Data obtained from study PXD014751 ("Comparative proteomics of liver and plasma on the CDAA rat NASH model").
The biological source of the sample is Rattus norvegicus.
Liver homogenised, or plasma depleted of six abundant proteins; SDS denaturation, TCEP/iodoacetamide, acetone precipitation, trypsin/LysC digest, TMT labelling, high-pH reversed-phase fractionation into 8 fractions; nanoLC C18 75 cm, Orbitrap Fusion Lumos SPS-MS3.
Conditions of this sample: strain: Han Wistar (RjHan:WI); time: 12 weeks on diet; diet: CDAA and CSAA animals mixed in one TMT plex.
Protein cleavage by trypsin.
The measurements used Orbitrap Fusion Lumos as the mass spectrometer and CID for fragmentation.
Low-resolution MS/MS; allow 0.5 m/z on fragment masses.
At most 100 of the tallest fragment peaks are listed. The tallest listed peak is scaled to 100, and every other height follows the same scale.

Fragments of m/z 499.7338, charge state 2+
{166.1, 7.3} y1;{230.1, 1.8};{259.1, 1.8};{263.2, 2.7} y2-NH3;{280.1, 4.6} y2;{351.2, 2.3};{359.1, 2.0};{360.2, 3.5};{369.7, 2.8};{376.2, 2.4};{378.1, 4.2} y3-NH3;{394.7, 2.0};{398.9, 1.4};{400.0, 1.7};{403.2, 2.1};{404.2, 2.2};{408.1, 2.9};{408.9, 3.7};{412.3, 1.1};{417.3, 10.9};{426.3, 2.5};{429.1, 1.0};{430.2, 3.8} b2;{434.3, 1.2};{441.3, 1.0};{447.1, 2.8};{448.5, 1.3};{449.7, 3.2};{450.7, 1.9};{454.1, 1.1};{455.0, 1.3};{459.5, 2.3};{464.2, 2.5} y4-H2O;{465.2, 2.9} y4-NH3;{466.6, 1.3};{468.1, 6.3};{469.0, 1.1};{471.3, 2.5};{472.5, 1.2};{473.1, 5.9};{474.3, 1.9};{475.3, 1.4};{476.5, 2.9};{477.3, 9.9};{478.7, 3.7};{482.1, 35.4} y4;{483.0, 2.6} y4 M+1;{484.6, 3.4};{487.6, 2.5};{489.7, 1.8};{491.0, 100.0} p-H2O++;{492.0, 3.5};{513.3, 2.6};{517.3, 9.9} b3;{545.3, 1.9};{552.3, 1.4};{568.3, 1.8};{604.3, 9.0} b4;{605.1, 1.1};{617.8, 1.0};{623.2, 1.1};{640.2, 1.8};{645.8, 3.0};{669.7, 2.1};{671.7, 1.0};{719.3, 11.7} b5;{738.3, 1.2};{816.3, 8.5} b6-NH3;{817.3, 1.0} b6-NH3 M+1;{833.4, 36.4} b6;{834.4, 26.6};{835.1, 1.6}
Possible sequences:
#1 (tmt)-EASSDNF (99%)
PTMs: a TMT 6/10/11-plex tag on the N-terminus | Molecular formula: C39[13C]4H64N9[15N]O17 | Theoretical neutral mass: 997.4555 Da | Mass error: -2.5 ppm | Bond coverage: 5 of 6 | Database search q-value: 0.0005 | Specificity: one end was not made by the enzyme | Residues the ladder does not order: E1-A2